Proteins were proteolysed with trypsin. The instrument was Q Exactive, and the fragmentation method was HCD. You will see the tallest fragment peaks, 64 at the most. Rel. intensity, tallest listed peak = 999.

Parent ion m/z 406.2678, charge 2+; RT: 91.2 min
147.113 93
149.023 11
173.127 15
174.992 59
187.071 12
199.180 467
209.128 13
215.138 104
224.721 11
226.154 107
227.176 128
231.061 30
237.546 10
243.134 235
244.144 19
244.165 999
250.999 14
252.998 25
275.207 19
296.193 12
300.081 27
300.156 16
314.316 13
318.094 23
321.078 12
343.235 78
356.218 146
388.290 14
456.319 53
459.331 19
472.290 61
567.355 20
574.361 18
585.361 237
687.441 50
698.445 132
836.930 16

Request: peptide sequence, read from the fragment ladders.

With m/z 406.2678 and charge 2+, the precursor has a neutral mass of 810.521 Da.

Here is the y series, read from the C-terminus and starting from water plus a proton (19.018):
y1 147.113: +128.095 = K
y2 244.165: +97.052 = P
y3 343.235: +99.070 = V
y4 456.319: +113.084 = L/I
y5 585.361: +129.042 = E
y6 698.445: +113.084 = L/I
What remains between the final y ion and the whole peptide (MH+)? 113.08 = L/I

Start at 1.007 (a proton) and follow the b series from the N-terminus:
b2 227.176: +226.169 = a gap consistent with L/I + L/I
b3 356.218: +129.042 = E

The matching peptide is LLELVPK; 810.521 Da is its calculated mass. Caveat: nothing in these steps tells L from I.

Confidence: secure
Ion assignments: 147.113 y1, 199.180 a2, 215.138 int(LE-CO), 226.154 y2-H2O, 227.176 b2, 243.134 int(LE), 244.165 y2, 343.235 y3, 356.218 b3, 456.319 y4, 567.355 y5-H2O, 585.361 y5, 698.445 y6